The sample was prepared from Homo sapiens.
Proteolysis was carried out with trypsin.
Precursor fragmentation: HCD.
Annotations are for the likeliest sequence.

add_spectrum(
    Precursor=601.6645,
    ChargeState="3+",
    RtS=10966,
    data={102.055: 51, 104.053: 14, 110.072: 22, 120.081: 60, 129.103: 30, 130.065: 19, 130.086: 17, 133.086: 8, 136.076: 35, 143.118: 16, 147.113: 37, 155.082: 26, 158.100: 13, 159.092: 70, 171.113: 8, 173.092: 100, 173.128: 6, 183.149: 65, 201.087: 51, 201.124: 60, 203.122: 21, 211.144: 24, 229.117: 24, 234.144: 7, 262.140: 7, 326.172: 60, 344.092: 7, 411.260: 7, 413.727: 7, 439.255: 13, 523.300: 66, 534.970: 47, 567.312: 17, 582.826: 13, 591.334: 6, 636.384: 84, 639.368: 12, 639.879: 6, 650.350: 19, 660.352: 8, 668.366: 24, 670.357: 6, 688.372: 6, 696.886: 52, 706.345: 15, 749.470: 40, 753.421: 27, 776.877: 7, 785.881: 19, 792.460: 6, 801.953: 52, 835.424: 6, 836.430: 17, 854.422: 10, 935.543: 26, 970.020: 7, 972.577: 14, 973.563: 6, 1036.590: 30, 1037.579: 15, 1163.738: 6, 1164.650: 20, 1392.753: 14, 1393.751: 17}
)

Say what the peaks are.
173.092 (a2), 636.384 (y5), 159.092 (imm. W), 523.300 (y4), 183.149 (int(PI-CO)), 201.124 (int(ID-CO)), 326.172 (int(PID)), 696.886 (y11++), 801.953 (y13++), 102.055 (imm. E), 201.087 (b2), 534.970 (y13+++), 749.470 (y6), 147.113 (y1), 136.076 (imm. Y), 1036.590 (y8), 129.103 (y1-H2O), 753.421 (y12++), 935.543 (y7), 229.117 (int(ID)), 211.144 (int(PI)), 1164.650 (y9), 130.086 (y1-NH3), 1393.751 (y11 13C), 567.312 (int(PIDIQ)), 143.118 (int(LG-CO)), 1392.753 (y11), 439.255 (int(PIDI)), 582.826 (y9++), 639.368 (y10++), 171.113 (int(LG)), 688.372 (y11-NH3++)

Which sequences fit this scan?
AEPIDIQTWILGYRK
How sure: 99%